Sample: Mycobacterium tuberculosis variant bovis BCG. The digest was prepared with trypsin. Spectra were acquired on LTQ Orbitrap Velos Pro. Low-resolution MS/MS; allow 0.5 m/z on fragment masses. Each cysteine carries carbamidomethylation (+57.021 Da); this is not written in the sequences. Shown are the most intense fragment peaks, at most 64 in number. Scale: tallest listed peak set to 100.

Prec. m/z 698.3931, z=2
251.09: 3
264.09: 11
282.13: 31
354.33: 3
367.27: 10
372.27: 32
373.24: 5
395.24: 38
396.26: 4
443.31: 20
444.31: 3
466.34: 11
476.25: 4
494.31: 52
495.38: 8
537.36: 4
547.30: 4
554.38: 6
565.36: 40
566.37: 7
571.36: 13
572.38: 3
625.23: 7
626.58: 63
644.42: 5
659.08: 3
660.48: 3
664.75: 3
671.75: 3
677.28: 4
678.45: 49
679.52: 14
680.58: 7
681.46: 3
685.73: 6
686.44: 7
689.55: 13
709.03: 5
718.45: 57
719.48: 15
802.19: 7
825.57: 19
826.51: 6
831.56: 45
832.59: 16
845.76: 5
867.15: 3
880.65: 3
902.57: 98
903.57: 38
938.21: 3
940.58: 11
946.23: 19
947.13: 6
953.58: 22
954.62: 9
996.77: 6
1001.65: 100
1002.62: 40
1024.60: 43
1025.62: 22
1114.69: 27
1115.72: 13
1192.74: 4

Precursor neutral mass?
With 1.00728 as the proton mass, (m/z − 1.00728) × 2 = 1394.772 Da.

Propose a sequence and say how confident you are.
{"SGHIVAIFQAPAGK": "99%"}

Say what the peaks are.
1001.65 y10
902.57 y9
626.58 y12(2+)
718.45 y7
494.31 b5
678.45 b7
831.56 y8
1024.60 b10
565.36 b6
1002.62 y10+i
395.24 b4
903.57 y9+i
372.27 y4
282.13 b3
1114.69 y11
1025.62 b10+i
953.58 b9
443.31 y5
825.57 b8
832.59 y8+i
719.48 y7+i
679.52 b7+i
1115.72 y11+i
571.36 y6
689.55 prec-H2O(2+)
264.09 b3-H2O
466.34 a5
367.27 a4
954.62 b9+i
495.38 b5+i
566.37 b6+i
826.51 b8+i
554.38 y6-NH3
373.24 y4+i
1192.74 b12
476.25 b5-H2O
547.30 b6-H2O
537.36 a6
396.26 b4+i
354.33 y4-H2O
572.38 y6+i
660.48 b7-H2O
444.31 y5+i

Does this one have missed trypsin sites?
No, none.

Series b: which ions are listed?
b3, b4, b5, b6, b7, b8, b9, b10 and b12.